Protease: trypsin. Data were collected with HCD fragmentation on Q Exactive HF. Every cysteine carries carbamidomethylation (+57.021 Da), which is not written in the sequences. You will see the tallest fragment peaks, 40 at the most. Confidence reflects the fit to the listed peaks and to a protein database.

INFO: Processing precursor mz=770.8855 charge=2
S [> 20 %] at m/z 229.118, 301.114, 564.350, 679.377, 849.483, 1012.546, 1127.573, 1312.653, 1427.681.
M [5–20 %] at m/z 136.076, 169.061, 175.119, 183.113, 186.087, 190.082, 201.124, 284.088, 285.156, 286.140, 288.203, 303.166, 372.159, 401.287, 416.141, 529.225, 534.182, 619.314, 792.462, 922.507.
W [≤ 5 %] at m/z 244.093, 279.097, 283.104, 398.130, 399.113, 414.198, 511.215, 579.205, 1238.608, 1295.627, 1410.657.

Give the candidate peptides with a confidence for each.
IDGQDYGLDYLLR
P(correct): 99%

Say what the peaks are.
| m/z | ion |
|---|---|
| 849.483 | y(7) |
| 1127.573 | y(9) |
| 1012.546 | y(8) |
| 564.350 | y(4) |
| 679.377 | y(5) |
| 229.118 | b(2) |
| 1312.653 | y(11) |
| 1427.681 | y(12) |
| 301.114 | int(DGQ) |
| 175.119 | y(1) |
| 201.124 | a(2) |
| 792.462 | y(6) |
| 416.141 | int(DGQD) |
| 288.203 | y(2) |
| 186.087 | int(GQ) |
| 401.287 | y(3) |
| 286.140 | b(3) |
| 529.225 | b(5) |
| 136.076 | imm(Y) |
| 619.314 | y(10)-H2O++ |
| 511.215 | b(5)-H2O |
| 414.198 | b(4) |
| 1410.657 | y(12)-NH3 |
| 244.093 | int(QD) |
| 279.097 | int(DY) |
| 1295.627 | y(11)-NH3 |
| 1238.608 | y(10)-NH3 |

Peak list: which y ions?
y1, y2, y3, y4, y5, y6, y7, y8, y9, y11 and y12.

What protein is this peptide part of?
Sll0319 protein (sll0319, P74789), residues 105 to 117.

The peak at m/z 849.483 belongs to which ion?
The peak at m/z 849.483 is the ion y(7), which here means the last 7 residues (GLDYLLR), charge 1+.